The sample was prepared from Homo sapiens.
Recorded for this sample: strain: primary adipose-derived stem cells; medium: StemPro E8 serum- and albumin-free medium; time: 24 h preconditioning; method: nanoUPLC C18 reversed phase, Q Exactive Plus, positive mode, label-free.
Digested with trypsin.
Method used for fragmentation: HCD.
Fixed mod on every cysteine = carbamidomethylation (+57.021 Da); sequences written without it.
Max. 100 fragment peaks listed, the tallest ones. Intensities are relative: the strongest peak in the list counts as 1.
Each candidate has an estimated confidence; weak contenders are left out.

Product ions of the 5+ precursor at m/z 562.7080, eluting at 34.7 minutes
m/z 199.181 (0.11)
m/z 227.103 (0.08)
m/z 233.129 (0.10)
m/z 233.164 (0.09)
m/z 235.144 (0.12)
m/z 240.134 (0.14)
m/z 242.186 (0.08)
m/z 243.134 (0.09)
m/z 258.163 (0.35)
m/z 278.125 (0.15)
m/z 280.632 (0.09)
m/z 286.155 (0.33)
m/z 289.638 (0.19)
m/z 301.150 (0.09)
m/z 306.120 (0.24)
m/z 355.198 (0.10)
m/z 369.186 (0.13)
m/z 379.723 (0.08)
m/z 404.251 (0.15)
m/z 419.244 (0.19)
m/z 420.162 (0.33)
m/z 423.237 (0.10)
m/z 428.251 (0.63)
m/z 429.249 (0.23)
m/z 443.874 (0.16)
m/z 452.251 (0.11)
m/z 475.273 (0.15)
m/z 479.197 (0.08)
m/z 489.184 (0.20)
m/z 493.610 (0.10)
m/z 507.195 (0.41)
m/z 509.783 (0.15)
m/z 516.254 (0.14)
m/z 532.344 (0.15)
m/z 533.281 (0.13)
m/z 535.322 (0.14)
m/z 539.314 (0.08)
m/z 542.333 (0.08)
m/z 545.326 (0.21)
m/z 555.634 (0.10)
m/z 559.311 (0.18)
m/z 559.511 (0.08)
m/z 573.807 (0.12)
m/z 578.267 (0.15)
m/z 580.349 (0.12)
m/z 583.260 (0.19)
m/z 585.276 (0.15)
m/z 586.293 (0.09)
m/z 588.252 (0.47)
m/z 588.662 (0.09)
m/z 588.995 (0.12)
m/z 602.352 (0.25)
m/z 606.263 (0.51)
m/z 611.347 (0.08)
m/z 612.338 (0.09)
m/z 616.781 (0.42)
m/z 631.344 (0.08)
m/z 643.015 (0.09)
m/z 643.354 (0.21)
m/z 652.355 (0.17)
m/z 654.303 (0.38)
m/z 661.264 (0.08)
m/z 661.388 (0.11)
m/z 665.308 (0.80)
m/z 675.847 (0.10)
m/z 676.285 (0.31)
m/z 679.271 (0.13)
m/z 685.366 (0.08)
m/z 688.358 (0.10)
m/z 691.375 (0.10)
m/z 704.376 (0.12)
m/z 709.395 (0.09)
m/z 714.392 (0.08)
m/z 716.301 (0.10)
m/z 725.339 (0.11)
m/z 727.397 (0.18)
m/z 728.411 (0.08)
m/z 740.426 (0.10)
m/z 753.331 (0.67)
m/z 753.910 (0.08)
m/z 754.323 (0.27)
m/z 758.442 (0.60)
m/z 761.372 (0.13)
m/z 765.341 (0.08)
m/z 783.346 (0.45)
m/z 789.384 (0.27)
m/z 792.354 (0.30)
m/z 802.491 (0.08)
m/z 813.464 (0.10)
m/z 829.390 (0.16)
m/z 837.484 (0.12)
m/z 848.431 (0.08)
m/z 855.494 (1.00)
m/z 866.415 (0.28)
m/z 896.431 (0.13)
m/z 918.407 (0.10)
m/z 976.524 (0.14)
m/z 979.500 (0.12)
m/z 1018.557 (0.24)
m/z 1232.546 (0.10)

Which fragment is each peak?
404.251 -> y3; 532.344 -> y4; 661.388 -> y5; 758.442 -> y6; 379.723 -> y6++; 855.494 -> y7; 428.251 -> y7++; 1018.557 -> y8; 509.783 -> y8++; 559.311 -> y9++; 652.355 -> y10++; 306.120 -> b3; 420.162 -> b4; 507.195 -> b5; 606.263 -> b6; 753.331 -> b7; 866.415 -> b8; 979.500 -> b9; 704.376 -> b13++; 753.910 -> b14++; 258.163 -> y4-NH3++; 740.426 -> y6-H2O; 837.484 -> y7-H2O; 419.244 -> y7-H2O++; 643.354 -> y10-H2O++; 489.184 -> b5-H2O; 588.252 -> b6-H2O; 573.807 -> b11-H2O++; 278.125 -> a3; 479.197 -> a5; 578.267 -> a6; 725.339 -> a7; 227.103 -> int. PE; 242.186 -> int. IK; 286.155 -> int. VW; 301.150 -> int. NSV; 355.198 -> int. PEK; 429.249 -> int. KGDK; 452.251 -> int. PPEK; 580.349 -> int. PPEKK; 612.338 -> int. PEKKE

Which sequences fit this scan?
[-17.0265]-QGHNSVFLIKGDKVWVYPPEKKEK (confident)

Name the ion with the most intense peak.
The ion at m/z 855.494 is y7, corresponding to the last 7 residues (PPEKKEK), charge 1+.